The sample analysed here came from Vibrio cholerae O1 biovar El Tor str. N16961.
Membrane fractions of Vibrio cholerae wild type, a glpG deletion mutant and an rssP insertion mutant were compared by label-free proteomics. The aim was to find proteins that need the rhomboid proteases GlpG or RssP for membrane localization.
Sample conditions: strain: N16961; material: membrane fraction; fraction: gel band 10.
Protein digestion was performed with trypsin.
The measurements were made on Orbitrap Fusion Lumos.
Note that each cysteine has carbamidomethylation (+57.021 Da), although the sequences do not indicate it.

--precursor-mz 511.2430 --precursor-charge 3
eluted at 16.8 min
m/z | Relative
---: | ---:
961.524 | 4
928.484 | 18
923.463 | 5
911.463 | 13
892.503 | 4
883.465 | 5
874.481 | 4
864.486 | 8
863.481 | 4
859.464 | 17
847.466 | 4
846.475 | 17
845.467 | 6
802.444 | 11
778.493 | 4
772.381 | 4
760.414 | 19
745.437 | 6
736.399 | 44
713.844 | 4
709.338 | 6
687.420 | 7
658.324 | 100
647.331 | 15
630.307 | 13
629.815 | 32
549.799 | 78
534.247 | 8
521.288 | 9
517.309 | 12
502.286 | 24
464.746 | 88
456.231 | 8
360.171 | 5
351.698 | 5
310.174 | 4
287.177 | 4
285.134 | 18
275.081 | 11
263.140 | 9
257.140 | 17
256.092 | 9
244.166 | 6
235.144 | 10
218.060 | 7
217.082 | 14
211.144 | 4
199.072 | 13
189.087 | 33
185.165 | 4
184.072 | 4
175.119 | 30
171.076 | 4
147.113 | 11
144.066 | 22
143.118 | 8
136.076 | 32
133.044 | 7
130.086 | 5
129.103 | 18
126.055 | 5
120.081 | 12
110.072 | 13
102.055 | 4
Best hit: DTGCGIPEEIRER
Match confidence: tentative, 50%
Other contenders: DTGCGIPEELRER - tentative, 50%
I/L variants: identical fragment masses.
Observed mass: 1530.707 Da
Identified fragments, assuming the first: immonium E at 102.055, immonium C(cam) at 133.044, y1 at 175.119, a2 at 189.087, b2-H2O at 199.072, int. IP at 211.144, b2 at 217.082, int. GC at 218.060, b3-H2O at 256.092, int. GCG at 275.081, y4²⁺ at 287.177, y5²⁺ at 351.698, y7-NH3²⁺ at 456.231, y7²⁺ at 464.746, y8²⁺ at 521.288, y9²⁺ at 549.799, y10²⁺ at 629.815, y11²⁺ at 658.324, y7-NH3 at 911.463, y7 at 928.484